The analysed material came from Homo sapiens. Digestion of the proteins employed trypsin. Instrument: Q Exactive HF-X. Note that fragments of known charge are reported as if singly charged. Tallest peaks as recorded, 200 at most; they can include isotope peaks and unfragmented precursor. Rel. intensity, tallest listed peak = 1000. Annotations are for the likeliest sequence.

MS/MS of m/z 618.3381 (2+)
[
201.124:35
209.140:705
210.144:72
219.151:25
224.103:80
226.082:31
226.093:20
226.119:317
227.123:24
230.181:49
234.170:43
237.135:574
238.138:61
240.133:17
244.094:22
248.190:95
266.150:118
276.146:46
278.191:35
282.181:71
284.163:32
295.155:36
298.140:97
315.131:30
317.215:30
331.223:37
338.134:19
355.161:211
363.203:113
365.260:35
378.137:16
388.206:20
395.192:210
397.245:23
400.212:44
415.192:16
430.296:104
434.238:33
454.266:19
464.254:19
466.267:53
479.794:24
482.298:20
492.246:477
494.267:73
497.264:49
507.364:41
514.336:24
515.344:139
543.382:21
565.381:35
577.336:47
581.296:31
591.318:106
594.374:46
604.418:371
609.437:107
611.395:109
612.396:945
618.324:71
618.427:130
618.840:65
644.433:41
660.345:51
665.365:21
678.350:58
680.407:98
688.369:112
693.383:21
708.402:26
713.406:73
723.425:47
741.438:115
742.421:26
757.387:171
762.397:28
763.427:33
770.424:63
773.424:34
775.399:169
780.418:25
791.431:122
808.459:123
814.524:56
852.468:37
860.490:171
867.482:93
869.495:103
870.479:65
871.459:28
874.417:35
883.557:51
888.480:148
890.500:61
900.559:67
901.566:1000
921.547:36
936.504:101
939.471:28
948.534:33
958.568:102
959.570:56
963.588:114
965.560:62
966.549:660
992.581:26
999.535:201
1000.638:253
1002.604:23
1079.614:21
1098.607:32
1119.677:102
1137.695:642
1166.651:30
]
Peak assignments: 365.260 (y3), 565.381 (y5), 680.407 (y6), 808.459 (y7), 921.547 (y8), 992.581 (y9), 244.094 (b2), 315.131 (b3), 791.431 (y7-NH3), 226.082 (b2-H2O)
Proposed sequence: ENALQDSILAR(+6) (prob. 0.35)